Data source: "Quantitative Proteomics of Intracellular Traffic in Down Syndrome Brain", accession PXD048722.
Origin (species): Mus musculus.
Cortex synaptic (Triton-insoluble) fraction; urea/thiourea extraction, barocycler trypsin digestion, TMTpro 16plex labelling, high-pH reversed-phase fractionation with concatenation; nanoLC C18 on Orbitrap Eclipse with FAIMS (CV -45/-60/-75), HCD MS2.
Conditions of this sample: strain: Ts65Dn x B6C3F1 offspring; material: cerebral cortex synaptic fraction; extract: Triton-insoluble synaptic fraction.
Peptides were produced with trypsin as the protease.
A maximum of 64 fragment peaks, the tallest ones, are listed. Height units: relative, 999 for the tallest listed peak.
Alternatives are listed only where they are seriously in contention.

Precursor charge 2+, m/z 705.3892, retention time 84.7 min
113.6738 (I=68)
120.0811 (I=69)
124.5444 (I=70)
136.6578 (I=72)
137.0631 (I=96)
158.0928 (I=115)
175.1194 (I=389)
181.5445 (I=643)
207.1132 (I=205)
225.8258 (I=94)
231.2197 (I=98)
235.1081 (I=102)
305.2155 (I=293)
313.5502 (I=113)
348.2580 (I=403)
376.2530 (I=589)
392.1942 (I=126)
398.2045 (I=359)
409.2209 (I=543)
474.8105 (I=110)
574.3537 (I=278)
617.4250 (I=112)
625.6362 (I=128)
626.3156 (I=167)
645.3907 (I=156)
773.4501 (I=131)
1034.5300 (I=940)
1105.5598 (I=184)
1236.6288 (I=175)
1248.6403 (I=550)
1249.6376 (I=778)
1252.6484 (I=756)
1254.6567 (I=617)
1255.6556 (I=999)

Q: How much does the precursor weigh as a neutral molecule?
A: The m/z less the proton mass (1.00728), all multiplied by 2, is 1408.764 Da.

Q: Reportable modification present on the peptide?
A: Yes, the following: a TMTpro tag on the N-terminus.

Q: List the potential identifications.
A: [TMTpro]-APTAQVESFR
Probability: 0.99

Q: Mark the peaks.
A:
y1 175.1194
y3 409.2209
y9 1034.5300
b1 376.2530
b3 574.3537
b4 645.3907
b5 773.4501
y1-NH3 158.0928
y3-NH3 392.1942
a1 348.2580
int(PTAQ) 398.2045
int(PTAQVE) 626.3156
imm. F 120.0811
cleaved tag 305.2155

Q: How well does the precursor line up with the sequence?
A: Calc. m/z 705.3890, error +0.2 ppm.

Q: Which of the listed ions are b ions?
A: b1, b3, b4 and b5.

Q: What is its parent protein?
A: Tenascin (Tnc, Q80YX1), residues 1641 to 1650.

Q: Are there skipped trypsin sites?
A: Count: 0.